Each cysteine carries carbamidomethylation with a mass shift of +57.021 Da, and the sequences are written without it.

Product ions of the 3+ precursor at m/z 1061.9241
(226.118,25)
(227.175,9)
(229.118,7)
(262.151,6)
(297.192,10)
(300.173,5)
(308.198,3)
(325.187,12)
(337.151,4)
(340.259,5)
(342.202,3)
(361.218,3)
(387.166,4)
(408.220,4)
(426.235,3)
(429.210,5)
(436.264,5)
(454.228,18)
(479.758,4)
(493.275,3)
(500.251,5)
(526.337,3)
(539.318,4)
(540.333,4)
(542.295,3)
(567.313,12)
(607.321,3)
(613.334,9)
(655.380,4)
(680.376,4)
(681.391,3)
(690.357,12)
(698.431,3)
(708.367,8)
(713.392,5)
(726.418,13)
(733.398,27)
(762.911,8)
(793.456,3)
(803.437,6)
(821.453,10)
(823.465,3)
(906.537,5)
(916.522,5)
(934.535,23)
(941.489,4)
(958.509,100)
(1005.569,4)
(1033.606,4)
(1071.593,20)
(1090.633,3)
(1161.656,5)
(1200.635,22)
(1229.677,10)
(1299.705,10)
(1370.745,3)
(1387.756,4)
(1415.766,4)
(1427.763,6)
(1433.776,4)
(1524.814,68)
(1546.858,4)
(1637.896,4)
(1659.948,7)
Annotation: 226.118 = int PQ, 227.175 = b2, 229.118 = int VE, 262.151 = y2, 308.198 = int PPL, 325.187 = int PGAV, 340.259 = b3, 342.202 = int VEL, 361.218 = y3, 387.166 = int WEA, 429.210 = int LWE, 454.228 = int PGAVE, 479.758 = y8^2, 493.275 = int PPLGAG, 500.251 = int LWEA, 526.337 = b4, 542.295 = int ILWE, 567.313 = int PGAVEL, 655.380 = b5, 726.418 = b6, 733.398 = y6, 762.911 = y14^2, 823.465 = b7, 941.489 = y8-NH3, 958.509 = y8, 1033.606 = b9, 1071.593 = y9, 1090.633 = b10, 1161.656 = b11, 1200.635 = y10, 1229.677 = y25^2, 1299.705 = y11, 1370.745 = y12, 1415.766 = b15-H2O, 1427.763 = y13, 1433.776 = b15, 1524.814 = y14, 1546.858 = b16, 1637.896 = y15, 1659.948 = b17
Match: LILWEAPPLGAGGGTLLPGAVELPQPQFVSR
Chance of being right: 0.99
Calculated monoisotopic mass: 3182.7492 Da | Precursor mass error: +0.4 ppm | Cleavages seen: 21 of 30 | Protein: Serine/threonine-protein kinase Nek8 (Nek8, Q91ZR4) | Position in protein: 359-389 | Organism: Mus musculus

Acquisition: Sample species: Mus musculus. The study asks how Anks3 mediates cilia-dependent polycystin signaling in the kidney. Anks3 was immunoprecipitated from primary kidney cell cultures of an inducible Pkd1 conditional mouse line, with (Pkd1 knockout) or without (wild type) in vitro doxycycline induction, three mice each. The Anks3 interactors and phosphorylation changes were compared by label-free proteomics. The enzyme used for digestion was trypsin. Measurements were performed with Q Exactive Plus as the instrument.